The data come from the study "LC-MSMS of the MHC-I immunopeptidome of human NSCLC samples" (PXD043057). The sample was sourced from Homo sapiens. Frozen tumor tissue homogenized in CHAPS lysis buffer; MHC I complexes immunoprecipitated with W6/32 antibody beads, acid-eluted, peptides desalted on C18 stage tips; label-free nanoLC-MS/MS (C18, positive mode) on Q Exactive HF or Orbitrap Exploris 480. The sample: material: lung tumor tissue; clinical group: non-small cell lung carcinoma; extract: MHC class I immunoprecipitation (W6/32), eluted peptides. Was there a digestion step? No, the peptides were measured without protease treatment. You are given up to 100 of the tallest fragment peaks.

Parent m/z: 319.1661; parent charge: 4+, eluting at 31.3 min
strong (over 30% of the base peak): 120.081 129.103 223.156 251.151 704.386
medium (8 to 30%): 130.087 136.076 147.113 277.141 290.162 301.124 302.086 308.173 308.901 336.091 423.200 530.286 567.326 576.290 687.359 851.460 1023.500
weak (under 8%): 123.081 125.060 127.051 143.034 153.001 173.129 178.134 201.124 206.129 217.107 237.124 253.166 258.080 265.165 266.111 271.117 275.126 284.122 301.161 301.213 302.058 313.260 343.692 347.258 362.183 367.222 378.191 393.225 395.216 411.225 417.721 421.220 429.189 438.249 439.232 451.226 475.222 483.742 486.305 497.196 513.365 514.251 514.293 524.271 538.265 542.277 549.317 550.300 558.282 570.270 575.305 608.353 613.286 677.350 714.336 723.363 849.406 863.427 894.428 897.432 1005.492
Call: HLGDFHRTYK
Chance of being right: 0.99
Modifications: none
Calculated mass: 1272.6364 Da
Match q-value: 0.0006
Protein match: Proteasome inhibitor PI31 subunit (PSMF1, Q92530)
Position in protein: 116-125
Organism: Homo sapiens
Measured neutral mass: 1272.635 Da
Order not shown by the fragments: H1-L2, T8-Y9
Peak identities: 120.081 is Imm-F; 704.386 is y5; 129.103 is y1-H2O; 223.156 is a2; 251.151 is b2; 423.200 is b4; 136.076 is Imm-Y; 130.087 is y1-NH3; 567.326 is y4; 290.162 is b3-H2O; 147.113 is y1; 687.359 is y5-NH3; 851.460 is y6; 308.173 is b3; 1023.500 is y8; 343.692 is y5-H2O 2+; 395.216 is HRT internal; 558.282 is HRTY internal; 550.300 is y4-NH3; 542.277 is a5; 570.270 is b5; 549.317 is y4-H2O; 411.225 is y3; 1005.492 is y8-H2O; 421.220 is RTY internal; 863.427 is b7; 417.721 is y6-NH3 2+; 483.742 is y7 2+